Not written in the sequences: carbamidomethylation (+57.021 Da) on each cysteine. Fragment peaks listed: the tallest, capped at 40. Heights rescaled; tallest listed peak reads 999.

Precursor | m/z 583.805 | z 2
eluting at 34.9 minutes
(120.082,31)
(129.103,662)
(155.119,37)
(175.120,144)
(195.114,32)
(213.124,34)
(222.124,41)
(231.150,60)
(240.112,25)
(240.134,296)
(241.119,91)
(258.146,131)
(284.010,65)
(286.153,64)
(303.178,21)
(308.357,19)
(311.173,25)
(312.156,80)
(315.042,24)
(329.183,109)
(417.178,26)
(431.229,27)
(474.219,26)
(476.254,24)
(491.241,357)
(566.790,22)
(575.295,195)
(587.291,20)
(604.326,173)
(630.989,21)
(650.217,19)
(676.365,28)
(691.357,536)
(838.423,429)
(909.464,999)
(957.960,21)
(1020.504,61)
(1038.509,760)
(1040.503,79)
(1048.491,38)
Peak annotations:
  175.120 y1 +R
  303.178 y2 +Q
  491.241 y4 +GM
  604.326 y5 +I
  691.357 y6 +S
  838.423 y7 +F
  909.464 y8 +A
  1038.509 y9 +E
  258.146 b2 +KE
  329.183 b3 +A
  476.254 b4 +F
  676.365 b6 +SI
  286.153 y2-NH3
  474.219 y4-NH3
  587.291 y5-NH3
  1020.504 y9-H2O
  240.134 b2-H2O
  241.119 b2-NH3
  311.173 b3-H2O
  312.156 b3-NH3
  575.295 parent-NH3++
  120.082 imm(F)
Assignment: KEAFSIGMQR (almost certain, 99%)
Chemical formula: C50H83N15O15S
Calculated mass: 1165.5914 Da
Bond coverage: 8 of 9
Precursor neutral mass: 1165.595 Da
Order not shown by the fragments: G7-M8

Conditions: The sample was obtained from Homo sapiens. Digestion of the proteins employed trypsin. The fragments were produced by HCD.